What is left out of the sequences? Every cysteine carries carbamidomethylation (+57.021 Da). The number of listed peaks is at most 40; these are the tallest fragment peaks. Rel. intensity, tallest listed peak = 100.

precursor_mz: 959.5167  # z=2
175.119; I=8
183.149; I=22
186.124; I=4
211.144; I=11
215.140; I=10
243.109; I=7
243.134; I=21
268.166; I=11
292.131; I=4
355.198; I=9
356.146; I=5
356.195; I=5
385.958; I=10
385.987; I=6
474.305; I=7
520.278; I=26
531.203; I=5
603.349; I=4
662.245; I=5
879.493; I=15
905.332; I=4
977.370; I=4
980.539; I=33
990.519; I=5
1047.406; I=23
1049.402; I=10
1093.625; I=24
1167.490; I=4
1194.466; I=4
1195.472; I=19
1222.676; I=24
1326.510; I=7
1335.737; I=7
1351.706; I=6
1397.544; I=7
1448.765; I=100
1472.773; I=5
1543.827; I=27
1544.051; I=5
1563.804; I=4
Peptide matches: {"LELNPEELTYLESLVR": "99%"}
Formula: C86H140N20O29
Monoisotopic mass: 1917.0095 Da
Precursor mass error: +4.9 ppm
Observed mass: 1917.019 Da
Matched peaks: y1 (175.119), y4 (474.305), y5 (603.349), y7 (879.493), y8 (980.539), y9 (1093.625), y10 (1222.676), y11 (1351.706), y12 (1448.765), b2 (243.134), a2 (215.140), int. PEE (356.146)

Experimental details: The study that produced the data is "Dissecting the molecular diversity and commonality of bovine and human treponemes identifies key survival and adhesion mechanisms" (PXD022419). Recorded for this sample: organism: Treponema phagedenis; material: cell pellet. The proteins had been digested by trypsin. Mass spectrometer used: Q Exactive.